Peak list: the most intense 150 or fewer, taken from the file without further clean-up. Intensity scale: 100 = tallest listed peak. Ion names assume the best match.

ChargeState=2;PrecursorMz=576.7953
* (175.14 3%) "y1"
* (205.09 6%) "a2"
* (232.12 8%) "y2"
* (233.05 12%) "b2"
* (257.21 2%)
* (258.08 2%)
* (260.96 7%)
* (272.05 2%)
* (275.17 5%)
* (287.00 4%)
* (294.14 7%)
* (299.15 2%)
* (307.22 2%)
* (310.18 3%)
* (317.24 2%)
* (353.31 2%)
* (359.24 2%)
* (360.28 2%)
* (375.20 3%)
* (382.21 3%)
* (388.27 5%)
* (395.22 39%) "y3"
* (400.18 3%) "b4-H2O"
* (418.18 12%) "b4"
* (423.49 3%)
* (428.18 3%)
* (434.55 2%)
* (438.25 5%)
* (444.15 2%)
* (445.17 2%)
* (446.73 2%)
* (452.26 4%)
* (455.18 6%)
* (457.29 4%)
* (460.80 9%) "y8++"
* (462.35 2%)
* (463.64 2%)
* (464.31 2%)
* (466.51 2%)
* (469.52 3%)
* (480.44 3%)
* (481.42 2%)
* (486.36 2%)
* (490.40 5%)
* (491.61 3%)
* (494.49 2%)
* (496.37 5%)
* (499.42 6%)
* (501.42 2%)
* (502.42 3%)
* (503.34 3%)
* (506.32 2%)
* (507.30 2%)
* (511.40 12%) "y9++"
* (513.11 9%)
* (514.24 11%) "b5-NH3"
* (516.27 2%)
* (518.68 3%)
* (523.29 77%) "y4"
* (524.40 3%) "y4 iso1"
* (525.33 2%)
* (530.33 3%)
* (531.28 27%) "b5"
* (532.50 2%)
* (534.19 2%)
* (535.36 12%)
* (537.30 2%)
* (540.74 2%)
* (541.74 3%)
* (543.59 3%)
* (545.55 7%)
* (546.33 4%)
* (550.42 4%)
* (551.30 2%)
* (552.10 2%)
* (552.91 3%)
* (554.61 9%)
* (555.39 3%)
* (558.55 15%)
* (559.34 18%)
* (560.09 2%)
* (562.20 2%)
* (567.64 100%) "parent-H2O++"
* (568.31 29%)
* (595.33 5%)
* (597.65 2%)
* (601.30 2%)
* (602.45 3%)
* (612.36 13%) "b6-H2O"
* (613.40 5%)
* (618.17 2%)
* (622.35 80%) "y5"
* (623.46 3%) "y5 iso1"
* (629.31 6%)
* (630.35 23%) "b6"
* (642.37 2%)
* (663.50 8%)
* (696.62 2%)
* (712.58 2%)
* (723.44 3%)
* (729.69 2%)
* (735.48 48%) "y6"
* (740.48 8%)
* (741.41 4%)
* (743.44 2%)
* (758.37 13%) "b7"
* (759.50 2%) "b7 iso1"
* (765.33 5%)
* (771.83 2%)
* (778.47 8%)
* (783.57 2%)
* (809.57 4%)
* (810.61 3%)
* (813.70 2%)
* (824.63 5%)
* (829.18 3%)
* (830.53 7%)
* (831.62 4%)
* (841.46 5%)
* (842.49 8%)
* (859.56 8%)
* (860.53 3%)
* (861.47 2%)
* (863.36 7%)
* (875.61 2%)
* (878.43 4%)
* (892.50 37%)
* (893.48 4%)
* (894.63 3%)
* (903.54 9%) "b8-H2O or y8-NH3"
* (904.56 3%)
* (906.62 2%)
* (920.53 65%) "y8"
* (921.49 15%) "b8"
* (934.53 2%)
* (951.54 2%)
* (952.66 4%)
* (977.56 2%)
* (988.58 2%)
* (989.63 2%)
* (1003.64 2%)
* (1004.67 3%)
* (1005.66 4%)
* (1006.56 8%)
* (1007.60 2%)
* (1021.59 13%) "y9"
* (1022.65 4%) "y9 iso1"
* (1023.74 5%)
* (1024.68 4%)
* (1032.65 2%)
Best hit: MTGQLVQYGR [99%]
Modifications: none | Chemical formula: C49H81N15O15S | Monoisotopic mass: 1151.5757 Da | Mass error: +0.3 ppm | Intensity explained: 54% | Bond coverage: 8 of 9 | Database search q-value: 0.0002 | From protein: DNA-directed RNA polymerase subunit beta (rpoB, P37870) | Position in protein: 1-10 | Taxon: Bacillus subtilis

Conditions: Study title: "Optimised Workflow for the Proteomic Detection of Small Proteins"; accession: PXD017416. Sample species: Bacillus subtilis subsp. subtilis str. 168. The sample: strain: 168 trp+; material: cells; extract: trypsin digest; method: LTQ Orbitrap Elite, CID. The proteins were cleaved with trypsin. MS2 fragmentation method: CID. Low-resolution MS/MS; allow 0.5 m/z on fragment masses.